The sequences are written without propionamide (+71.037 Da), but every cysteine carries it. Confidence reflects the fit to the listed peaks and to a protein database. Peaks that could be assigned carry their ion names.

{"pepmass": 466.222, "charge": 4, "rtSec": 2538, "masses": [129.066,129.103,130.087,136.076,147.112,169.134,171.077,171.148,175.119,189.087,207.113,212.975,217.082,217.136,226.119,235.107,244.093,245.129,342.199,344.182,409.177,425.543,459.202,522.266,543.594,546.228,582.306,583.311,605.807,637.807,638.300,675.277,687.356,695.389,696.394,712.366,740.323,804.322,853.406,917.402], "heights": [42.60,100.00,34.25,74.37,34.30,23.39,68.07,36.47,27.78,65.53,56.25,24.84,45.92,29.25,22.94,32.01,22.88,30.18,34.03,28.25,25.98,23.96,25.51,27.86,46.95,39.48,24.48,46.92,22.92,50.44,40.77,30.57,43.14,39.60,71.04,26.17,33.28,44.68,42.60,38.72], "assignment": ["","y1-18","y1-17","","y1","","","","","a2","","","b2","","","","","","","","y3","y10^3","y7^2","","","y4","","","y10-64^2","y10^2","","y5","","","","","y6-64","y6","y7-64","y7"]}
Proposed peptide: TDQDKPFILEEHM[Oxidation]DK 99%
Modified residues: oxidation on M13
Matched intensity: 42%
Bonds covered: 8 of 14
Protein match: 3-hydroxyisobutyryl-CoA hydrolase, mitochondrial (HIBCH, Q2HJ73)
Protein's organism: Bos taurus
Order taken from the database: T1-D2, Q3-K5, P6-I8, M13-D14

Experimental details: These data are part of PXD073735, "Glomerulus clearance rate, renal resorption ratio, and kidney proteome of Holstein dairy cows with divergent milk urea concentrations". organism=Bos taurus. enzyme=trypsin. Mass spectrometer: Q Exactive HF.